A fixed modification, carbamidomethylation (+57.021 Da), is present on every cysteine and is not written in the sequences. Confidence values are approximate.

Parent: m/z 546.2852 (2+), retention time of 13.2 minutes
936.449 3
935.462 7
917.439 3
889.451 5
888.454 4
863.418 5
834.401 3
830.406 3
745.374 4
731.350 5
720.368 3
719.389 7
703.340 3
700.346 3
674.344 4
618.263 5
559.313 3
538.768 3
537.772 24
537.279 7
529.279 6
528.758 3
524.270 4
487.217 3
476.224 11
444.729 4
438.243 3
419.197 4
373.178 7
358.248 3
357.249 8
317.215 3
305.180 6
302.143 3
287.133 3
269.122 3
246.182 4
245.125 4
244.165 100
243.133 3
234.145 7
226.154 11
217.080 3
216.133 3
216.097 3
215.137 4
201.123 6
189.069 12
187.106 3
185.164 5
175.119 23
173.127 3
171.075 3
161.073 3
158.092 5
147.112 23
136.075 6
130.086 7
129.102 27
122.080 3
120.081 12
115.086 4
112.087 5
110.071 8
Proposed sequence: RTDNMIVSR
Match probability: 99%
Could also be: none
Calculated monoisotopic mass: 1090.5553 Da | Mass error: +0.5 ppm | Matched intensity: 24% | Bonds covered: 8 of 8 | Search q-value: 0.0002 | Observed mass: 1090.556 Da | Residues whose order the peaks leave open: none
Explained peaks: 112.087 is immonium R-NH3, 158.092 is y1-NH3, 175.119 is y1, 245.125 is y2-NH3, 373.178 is b3, 487.217 is b4, 537.279 is parent-H2O²⁺, 537.772 is parent-NH3²⁺, 618.263 is b5, 719.389 is y6, 731.350 is b6, 830.406 is b7, 834.401 is y7, 889.451 is a8, 917.439 is b8, 935.462 is y8

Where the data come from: Digestion of the proteins employed trypsin. Setup: Orbitrap Exploris 480, HCD.